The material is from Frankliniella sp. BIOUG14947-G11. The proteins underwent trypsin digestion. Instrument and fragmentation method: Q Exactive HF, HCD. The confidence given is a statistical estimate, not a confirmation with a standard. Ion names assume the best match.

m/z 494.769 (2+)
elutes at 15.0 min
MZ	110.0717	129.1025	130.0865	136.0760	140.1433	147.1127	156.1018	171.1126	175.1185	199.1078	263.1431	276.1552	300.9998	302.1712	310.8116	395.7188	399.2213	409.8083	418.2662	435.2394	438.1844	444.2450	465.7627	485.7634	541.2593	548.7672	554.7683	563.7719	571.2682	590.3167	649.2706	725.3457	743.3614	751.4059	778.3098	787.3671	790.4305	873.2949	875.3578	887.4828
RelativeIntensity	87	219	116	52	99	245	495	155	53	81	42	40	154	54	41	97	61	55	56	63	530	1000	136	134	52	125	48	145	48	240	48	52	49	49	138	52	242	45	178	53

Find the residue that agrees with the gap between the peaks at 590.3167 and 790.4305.
gap=200.1138; residue=lysine (K) with lactylation; residue mass=200.1161

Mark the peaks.
147.11 → y1
418.27 → y4
590.32 → y6
790.43 → y7
395.72 → y7++
887.48 → y8
444.25 → y8++
199.11 → b2
399.22 → b3
571.27 → b5
743.36 → b7
129.10 → y1-H2O
130.09 → y1-NH3
435.24 → y8-H2O++
725.35 → b7-H2O
171.11 → a2
485.76 → p-H2O++
541.26 → int PK[Lactyl]GDA

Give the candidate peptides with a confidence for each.
TPK[Lactyl]GDATVK
Match confidence: 0.90

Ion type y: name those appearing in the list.
y1, y4, y6, y7 and y8.

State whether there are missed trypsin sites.
None present.

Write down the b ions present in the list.
b2, b3, b5 and b7.